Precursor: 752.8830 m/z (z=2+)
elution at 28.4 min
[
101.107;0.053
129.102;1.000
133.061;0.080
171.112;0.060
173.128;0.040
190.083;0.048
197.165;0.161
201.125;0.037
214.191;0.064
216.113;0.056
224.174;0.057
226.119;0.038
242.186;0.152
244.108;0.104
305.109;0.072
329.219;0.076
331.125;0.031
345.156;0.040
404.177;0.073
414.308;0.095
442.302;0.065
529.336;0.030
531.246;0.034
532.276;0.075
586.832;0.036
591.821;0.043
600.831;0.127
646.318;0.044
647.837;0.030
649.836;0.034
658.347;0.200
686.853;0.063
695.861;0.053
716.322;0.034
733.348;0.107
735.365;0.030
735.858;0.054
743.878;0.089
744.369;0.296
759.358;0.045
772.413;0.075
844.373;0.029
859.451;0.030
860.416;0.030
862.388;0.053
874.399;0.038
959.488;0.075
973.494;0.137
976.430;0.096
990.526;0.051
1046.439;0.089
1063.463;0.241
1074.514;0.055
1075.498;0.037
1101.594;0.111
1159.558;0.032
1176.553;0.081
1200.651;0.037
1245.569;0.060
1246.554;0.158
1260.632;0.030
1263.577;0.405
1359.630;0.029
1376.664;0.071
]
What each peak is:
y1 +N	133.061
y2 +G	190.083
y3 +N[+0.9840]	305.109
y4 +V	404.177
y5 +K	532.276
y6 +N	646.318
y7 +S	733.348
y8 +E	862.388
y9 +N	976.430
y10 +S	1063.463
y11 +L	1176.553
y12 +S	1263.577
y13 +I	1376.664
b2 +KI	242.186
b3 +S	329.219
b4 +L	442.302
b5 +S	529.336
b7 +NE	772.413
b8 +S	859.451
b9 +N	973.494
b10 +K	1101.594
b11 +V	1200.651
b11 2+	600.831
b12 2+ +N[+0.9840]	658.347
b13 2+ +G	686.853
y7-NH3	716.322
y8-H2O	844.373
y10-NH3	1046.439
y12-H2O	1245.569
y12-NH3	1246.554
y13-NH3	1359.630
b2-H2O	224.174
b11-H2O 2+	591.821
b12-NH3 2+	649.836
a1	101.107
a2	214.191
a4	414.308
parent-H2O 2+	743.878
parent-NH3 2+	744.369
int. IS-CO	173.128
int. IS	201.125
int. SNE	331.125
Assignment: KISLSNESNKVN[+0.9840]GN
Chance of being right: 99%
Formula: C61H105N19O25; Error: -1.0 ppm; Cleavages seen: 13 of 13; Protein match: Glycogen phosphorylase, liver form (PYGL, P06737); Taxon: Homo sapiens

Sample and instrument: Origin (species): Homo sapiens. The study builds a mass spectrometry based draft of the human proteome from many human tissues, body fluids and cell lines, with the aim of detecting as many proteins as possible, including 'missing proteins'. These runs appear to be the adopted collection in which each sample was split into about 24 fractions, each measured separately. The fragments were produced by HCD.